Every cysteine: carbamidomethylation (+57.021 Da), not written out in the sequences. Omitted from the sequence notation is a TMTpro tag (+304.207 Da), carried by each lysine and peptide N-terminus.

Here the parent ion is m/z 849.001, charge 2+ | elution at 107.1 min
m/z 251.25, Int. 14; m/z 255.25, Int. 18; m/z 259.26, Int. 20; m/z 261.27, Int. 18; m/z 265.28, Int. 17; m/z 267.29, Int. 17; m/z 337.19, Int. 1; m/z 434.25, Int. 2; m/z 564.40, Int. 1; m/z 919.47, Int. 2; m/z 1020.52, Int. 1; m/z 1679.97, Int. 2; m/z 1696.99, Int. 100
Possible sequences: {"ELAEGDTILK": "probable"}
Mods: only the fixed ones
Monoisotopic mass: 1695.9904 Da
Share of listed intensity explained: 50%
Cleavages seen: 4 of 9
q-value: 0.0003
Organism: Cricetulus griseus
Stretches of unproven order: L2-D6, L9-K10
Explained peaks: 564.40 -> y2 | 434.25 -> b1 | 919.47 -> b6 | 1020.52 -> b7 | 1696.99 -> p

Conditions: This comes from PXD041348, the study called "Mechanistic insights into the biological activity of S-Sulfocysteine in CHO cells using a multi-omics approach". The sample derives from Cricetulus griseus. The sample: run type: fraction series; strain: CHO-K1 GS; material: cells; extract: tryptic peptides, high pH reversed-phase fraction; fraction: fraction 1. Proteins were subjected to digestion with trypsin. These spectra were measured on timsTOF Pro.